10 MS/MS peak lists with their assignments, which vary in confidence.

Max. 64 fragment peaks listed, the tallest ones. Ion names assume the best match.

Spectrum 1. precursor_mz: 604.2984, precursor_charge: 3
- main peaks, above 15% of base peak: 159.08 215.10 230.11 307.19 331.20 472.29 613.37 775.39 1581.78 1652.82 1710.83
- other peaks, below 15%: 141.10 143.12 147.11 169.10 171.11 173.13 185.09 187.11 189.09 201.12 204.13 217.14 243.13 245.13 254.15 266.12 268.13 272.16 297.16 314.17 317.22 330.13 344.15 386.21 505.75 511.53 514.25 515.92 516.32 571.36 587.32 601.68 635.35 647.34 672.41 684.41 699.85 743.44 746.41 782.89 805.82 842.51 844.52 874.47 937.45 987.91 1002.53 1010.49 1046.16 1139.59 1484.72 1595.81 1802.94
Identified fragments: y1 at 147.11, y2 at 204.13, y3 at 317.22, y5 at 516.32, y6 at 613.37, y6(2+) at 307.19, y7 at 684.41, y15 at 1484.72, y16 at 1581.78, y17 at 1652.82, b2 at 159.08, b3 at 230.11, y2-17 at 187.11, internal AP-28 at 141.10, internal LG-28 at 143.12, internal AP at 169.10, internal LG at 171.11, internal PS at 185.09, internal ST at 189.09, internal PAQ at 297.16
First choice: SAAPSTLDSSSTAPAQLGK and a sodium ion in place of a proton (+21.982 Da), position not fixed by the fragments [90%]
From protein: Signal recognition particle receptor subunit beta (Srprb, P47758)

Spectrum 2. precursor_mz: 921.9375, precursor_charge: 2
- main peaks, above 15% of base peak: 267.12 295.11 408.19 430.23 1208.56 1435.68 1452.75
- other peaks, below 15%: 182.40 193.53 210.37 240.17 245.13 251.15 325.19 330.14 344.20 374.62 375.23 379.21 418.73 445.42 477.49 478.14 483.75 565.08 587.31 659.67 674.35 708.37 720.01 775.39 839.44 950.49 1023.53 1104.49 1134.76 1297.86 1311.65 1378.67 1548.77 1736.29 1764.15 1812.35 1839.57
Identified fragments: y3 at 375.23, y5 at 587.31, y6 at 674.35, y7 at 775.39, y10 at 1208.56, y12 at 1378.67, y13 at 1435.68, y14 at 1548.77, b2 at 295.11, b3 at 408.19, y9-17 at 1104.49, b3-64 at 344.20, a2 at 267.12
First choice: M[+15.9949]FIGGLSW[+31.9898]QTSPDSLR [85%]
Error: -0.7 ppm
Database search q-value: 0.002

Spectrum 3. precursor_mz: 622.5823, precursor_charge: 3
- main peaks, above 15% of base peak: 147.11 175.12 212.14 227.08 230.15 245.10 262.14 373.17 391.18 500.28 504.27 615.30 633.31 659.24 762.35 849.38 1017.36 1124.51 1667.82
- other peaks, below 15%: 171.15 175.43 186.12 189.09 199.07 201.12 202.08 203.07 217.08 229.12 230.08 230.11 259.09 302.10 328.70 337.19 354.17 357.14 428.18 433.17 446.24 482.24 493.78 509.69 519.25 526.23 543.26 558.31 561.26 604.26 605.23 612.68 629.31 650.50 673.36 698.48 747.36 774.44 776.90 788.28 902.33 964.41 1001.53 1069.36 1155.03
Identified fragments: y1 at 147.11, y2 at 262.14, y3 at 391.18, y4 at 504.27, y5 at 633.31, y6 at 762.35, y7 at 849.38, y8 at 964.41, b2 at 230.15, b5 at 659.24, b6 at 788.28, b7 at 902.33, b8 at 1017.36, y3-18 at 373.17, y5-18 at 615.30, b2-18 at 212.14, b4-98 at 446.24, b5-98 at 561.26, internal SE-28 at 189.09, internal SE-18 at 199.07, internal ND-28 at 202.08, internal DS at 203.07, internal SE at 217.08, internal ND at 230.08, internal EE at 259.09
First choice: KTS[+79.9663]FDENDSEELEDK [90%]; else KT[+79.9663]SFDENDSEELEDK [5%]
The doubt is over which residue is modified.
Error: -0.0 ppm
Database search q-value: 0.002
From protein: Eukaryotic translation initiation factor 5B (Eif5b, Q05D44)

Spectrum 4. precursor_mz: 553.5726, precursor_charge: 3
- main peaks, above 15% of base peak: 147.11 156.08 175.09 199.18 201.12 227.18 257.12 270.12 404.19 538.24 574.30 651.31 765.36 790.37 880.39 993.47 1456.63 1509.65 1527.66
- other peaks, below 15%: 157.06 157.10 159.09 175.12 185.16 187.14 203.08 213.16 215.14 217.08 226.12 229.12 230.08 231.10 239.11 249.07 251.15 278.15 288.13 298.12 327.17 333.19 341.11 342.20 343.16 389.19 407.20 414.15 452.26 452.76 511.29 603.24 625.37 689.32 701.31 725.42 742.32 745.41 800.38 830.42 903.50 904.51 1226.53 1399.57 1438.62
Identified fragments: no ion series assigned
First choice: unknown

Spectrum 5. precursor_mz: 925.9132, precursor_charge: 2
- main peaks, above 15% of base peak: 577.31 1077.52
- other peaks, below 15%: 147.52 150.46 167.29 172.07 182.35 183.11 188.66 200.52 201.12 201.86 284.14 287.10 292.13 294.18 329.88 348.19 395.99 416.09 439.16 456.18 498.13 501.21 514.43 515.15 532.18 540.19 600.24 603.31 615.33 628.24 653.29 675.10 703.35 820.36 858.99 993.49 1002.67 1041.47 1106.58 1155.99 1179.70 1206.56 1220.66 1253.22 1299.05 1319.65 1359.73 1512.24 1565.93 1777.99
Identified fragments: y2 at 294.18, y4 at 577.31, y9 at 1077.52, y10 at 1206.56, y11 at 1319.65, b2 at 172.07, b3 at 287.10, b5 at 532.18, b5-17 at 515.15, b6-17 at 628.24, internal PW at 284.14, internal PSANM at 501.21
First choice: NGDNMLEPSANMPWFK [90%]
Error: -0.5 ppm
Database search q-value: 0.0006
From protein: Elongation factor 1-alpha 1 (Eef1a1, P10126)

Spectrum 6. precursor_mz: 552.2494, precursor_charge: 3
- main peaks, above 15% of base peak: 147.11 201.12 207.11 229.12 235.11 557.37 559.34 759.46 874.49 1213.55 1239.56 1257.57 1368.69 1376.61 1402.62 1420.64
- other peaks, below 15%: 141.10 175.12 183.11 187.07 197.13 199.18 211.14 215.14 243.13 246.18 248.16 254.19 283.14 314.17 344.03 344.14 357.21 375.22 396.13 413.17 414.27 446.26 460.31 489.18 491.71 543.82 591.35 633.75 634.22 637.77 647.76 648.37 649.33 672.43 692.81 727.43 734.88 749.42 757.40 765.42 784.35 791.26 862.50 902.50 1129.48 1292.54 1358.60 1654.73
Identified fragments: y1 at 147.11, y2 at 248.16, y4 at 460.31, y5 at 591.35, y7 at 765.42, y11 at 1257.57, y12 at 1420.64, y13(2+) at 784.35, b2 at 235.11, b6 at 791.26, y11-18 at 1239.56, y12-18 at 1402.62, a2 at 207.11, prec at 1654.73
First choice: SFYPEEVSSMVLTK plus a calcium ion in place of two protons (+37.947 Da), site not determined [90%]
From protein: Heat shock cognate 71 kDa protein (Hspa8, P63017)

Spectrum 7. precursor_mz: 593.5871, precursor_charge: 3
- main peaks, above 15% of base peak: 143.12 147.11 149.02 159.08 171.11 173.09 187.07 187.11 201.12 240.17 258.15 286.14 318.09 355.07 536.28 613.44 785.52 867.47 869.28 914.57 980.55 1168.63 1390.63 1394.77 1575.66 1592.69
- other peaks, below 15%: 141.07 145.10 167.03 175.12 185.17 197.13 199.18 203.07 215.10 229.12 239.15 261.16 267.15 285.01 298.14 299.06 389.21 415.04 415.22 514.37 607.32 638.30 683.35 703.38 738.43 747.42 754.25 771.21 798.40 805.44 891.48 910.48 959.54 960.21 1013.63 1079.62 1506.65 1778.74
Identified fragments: y1 at 147.11, y3 at 389.21, y4 at 536.28, y5 at 683.35, y7 at 910.48, y10(2+) at 638.30, y11 at 1390.63, y13 at 1592.69, b2 at 187.07, b7 at 754.25, b8 at 869.28, y2-17 at 258.15, y13-17 at 1575.66, a2 at 159.08, prec at 1778.74, internal SDD at 318.09
First choice: DASDDLDDLNFFNQK, carrying a sodium ion in place of a proton (+21.982 Da) at an undetermined site [90%]
From protein: Eukaryotic translation initiation factor 2 subunit 2 (Eif2s2, Q99L45)

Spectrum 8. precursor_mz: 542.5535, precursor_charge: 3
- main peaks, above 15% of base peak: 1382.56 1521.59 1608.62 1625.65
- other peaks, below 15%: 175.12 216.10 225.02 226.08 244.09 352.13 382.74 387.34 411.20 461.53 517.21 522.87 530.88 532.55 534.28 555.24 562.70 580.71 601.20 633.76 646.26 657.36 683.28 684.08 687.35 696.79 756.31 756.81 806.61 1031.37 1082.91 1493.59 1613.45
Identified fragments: y1 at 175.12, y6 at 687.35, y10(2+) at 555.24, y13 at 1382.56, y13(3+) at 461.53, y14(2+) at 756.31, b2 at 244.09, y13-17(2+) at 683.28, y14-18 at 1493.59, b2-18 at 226.08, a2 at 216.10, prec at 1625.65
First choice: NEGSESAPEGQAQQR with a calcium ion in place of two protons (+37.947 Da) (unlocalised) [40%]

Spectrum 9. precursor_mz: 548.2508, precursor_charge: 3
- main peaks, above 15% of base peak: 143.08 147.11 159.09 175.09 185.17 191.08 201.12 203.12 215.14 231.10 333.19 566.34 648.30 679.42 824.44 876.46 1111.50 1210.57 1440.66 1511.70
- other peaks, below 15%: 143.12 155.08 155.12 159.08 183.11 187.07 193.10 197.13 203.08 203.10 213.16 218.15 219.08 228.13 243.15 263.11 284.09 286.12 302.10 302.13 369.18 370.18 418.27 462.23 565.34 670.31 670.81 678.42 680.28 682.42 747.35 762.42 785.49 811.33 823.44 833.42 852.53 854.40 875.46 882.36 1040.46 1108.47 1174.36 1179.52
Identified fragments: y1 at 147.11, y2 at 333.19, y3 at 462.23, y5 at 648.30, y9 at 1040.46, y10 at 1111.50, y11 at 1210.57, y12(2+) at 670.31, y13 at 1440.66, y14 at 1511.70, b2 at 203.08, b8 at 811.33, b9 at 882.36, y14-18(2+) at 747.35, b3-18 at 286.12, a2 at 175.09, internal AA at 143.08, internal GE-28 at 159.08, internal GE at 187.07, internal TE-28 at 203.10, internal TE at 231.10, internal ATE at 302.13, Imm-W at 159.09, y12(2+)+i at 670.81
First choice: MATEVAADALGEEWK with a sodium ion in place of a proton (+21.982 Da) (unlocalised) [90%]
From protein: Small ribosomal subunit protein eS6 (Rps6, P62754)

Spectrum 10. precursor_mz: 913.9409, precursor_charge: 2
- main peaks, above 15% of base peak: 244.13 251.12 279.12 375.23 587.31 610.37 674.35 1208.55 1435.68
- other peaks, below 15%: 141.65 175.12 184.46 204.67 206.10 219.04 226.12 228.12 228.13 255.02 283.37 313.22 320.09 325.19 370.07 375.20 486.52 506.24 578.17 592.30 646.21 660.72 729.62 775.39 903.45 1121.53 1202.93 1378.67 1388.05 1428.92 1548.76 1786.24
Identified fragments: y1 at 175.12, y3 at 375.23, y5 at 587.31, y6 at 674.35, y7 at 775.39, y8 at 903.45, y9 at 1121.53, y10 at 1208.55, y12 at 1378.67, y13 at 1435.68, y14 at 1548.76, b2 at 279.12, b5 at 506.24, a2 at 251.12, internal IGG at 228.13, internal FIGG at 375.20
First choice: MFIGGLSW[+31.9898]QTSPDSLR [90%]
Error: +0.2 ppm
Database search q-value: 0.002

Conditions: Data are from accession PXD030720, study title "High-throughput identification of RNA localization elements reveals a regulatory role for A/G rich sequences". The sample was sourced from Mus musculus. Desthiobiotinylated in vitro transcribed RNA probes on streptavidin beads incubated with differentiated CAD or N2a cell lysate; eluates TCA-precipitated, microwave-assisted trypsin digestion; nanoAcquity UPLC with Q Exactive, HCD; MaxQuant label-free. The proteins underwent trypsin digestion. The measurements were made on Q Exactive HF. Fragments with a clear isotope pattern were recalculated as singly charged ions.